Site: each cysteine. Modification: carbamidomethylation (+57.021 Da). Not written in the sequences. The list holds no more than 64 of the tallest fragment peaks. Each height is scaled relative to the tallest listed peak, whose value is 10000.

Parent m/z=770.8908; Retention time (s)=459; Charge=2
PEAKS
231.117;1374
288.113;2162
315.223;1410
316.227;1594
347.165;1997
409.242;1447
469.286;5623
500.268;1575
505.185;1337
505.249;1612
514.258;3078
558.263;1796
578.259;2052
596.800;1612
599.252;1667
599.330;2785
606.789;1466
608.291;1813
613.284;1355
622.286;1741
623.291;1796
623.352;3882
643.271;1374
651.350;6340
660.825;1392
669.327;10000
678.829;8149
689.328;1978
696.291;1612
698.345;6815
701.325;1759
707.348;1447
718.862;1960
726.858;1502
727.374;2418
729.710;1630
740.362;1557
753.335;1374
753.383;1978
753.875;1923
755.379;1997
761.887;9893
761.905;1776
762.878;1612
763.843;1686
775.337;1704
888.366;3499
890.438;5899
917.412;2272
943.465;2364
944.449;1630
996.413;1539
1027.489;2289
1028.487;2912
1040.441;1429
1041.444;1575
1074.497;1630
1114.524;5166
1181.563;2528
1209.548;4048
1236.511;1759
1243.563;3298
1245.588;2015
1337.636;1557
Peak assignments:
  469.29 y4
  727.37 y6
  890.44 y7
  1027.49 y8
  514.26 y8++
  1114.52 y9
  1243.56 y10
  622.29 y10++
  678.83 y11++
  651.35 b6
  943.47 b8
  1209.55 b10
  1337.64 b11
  669.33 b11++
  505.25 y8-H2O++
  613.28 y10-H2O++
  726.86 y12-NH3++
  409.24 b4-H2O
  660.83 b11-NH3++
  689.33 b12-NH3++
  623.35 a6
  1181.56 a10
  761.89 precursor-H2O++
  1028.49 y8 13C
Proposed peptides:
1) ALLESHYEEHKGK: moderate, 65%
2) AILESHYEEHKGK: very low, 30%
The sequence fits with Ile and with Leu.
Measured neutral mass: 1539.767 Da

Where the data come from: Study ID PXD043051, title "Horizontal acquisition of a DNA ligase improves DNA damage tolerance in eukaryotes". The sample was prepared from Adineta vaga. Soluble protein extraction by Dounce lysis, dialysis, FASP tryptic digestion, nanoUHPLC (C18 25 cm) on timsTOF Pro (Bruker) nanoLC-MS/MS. Recorded for this sample: material: whole animal soluble protein extract. Digestion was done with trypsin. These spectra were measured on timsTOF Pro.